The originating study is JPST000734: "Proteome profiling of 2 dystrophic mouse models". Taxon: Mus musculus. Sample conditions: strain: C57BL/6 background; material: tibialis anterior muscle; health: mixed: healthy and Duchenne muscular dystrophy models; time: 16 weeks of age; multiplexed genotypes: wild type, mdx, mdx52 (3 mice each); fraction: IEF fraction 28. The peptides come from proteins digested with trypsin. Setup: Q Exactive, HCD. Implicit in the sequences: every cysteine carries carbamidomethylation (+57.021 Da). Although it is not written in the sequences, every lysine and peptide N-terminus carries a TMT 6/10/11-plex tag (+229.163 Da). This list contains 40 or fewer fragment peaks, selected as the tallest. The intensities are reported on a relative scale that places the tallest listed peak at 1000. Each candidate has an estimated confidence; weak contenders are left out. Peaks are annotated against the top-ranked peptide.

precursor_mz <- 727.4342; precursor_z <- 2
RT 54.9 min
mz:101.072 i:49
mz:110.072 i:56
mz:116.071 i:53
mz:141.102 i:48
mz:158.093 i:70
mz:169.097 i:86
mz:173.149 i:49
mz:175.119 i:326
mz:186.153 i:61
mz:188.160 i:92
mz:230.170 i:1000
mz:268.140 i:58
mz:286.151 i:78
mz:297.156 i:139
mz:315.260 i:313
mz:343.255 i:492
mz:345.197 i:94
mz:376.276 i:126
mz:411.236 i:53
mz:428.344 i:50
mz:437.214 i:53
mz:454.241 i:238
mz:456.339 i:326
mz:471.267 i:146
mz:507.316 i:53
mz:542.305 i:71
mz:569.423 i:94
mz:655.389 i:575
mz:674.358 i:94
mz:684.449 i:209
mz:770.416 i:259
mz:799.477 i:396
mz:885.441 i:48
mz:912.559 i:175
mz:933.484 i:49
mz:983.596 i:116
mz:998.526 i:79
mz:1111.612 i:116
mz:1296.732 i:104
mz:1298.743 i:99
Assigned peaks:
y1	175.12
y4	471.27
y5	542.31
y6	655.39
y7	770.42
y8	885.44
y9	998.53
y10	1111.61
b1	343.26
b2	456.34
b3	569.42
b4	684.45
b5	799.48
b6	912.56
b7	983.60
y1-NH3	158.09
y2-NH3	286.15
y4-NH3	454.24
a1	315.26
a2	428.34
int. AP-CO	141.10
int. AP	169.10
int. PAQ	297.16
imm Q	101.07
cleaved tag	230.17
Possible sequences:
#1 LLLDDLAPAQR - very high, 99%
Formula: C62[13C]4H113N16[15N]O19
Precursor error: +2.4 ppm
Matched intensity: 83%
Bond coverage: 8 of 10
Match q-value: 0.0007
Taxon: Mus musculus
Neutral mass: 1452.854 Da